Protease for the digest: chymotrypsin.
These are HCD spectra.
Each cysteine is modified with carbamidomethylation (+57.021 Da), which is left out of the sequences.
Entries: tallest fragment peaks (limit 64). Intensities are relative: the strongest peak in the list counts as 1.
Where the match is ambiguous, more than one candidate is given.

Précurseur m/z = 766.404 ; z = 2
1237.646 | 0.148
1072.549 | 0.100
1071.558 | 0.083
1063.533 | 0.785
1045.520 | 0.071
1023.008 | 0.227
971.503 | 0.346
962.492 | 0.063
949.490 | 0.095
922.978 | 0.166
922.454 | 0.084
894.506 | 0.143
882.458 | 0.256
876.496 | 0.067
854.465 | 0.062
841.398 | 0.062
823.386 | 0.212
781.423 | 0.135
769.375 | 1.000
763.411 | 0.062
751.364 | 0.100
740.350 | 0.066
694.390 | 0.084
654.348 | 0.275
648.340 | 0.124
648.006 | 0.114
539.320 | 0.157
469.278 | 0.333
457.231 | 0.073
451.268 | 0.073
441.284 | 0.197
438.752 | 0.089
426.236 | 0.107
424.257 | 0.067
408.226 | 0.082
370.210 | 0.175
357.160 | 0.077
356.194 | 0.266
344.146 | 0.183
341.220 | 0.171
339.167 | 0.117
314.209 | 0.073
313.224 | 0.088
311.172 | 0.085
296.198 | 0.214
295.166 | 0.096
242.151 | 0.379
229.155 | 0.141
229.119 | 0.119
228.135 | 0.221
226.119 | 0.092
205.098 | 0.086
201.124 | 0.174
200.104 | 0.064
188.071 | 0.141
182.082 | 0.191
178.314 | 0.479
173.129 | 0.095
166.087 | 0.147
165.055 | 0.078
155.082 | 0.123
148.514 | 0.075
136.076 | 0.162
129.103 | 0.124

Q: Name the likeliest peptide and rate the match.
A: IQAGVPGASLLDDLY
Assignment confidence: 0.99

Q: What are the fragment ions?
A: immonium Y (136.08) | y1 (182.08) | internal PGA (226.12) | internal AGV (228.14) | b2 (242.15) | y2 (295.17) | internal SLL-H2O (296.20) | internal GVPG (311.17) | internal SLL (314.21) | internal LDD (344.15) | internal QAGV (356.19) | b4 (370.21) | internal PGASL (426.24) | a5 (441.28) | b5-H2O (451.27) | internal LLDD (457.23) | b5 (469.28) | internal PGASLL (539.32) | b8 (694.39) | b9-H2O (763.41) | b9 (781.42) | b10-H2O (876.50) | b10 (894.51) | y10-H2O (1045.52) | y10 (1063.53) | b13 (1237.65)

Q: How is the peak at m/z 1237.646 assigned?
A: The peak at m/z 1237.646 belongs to b13, i.e. the first 13 residues (IQAGVPGASLLDD), charge 1+.

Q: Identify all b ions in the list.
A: b2, b4, b5, b8, b9, b10 and b13.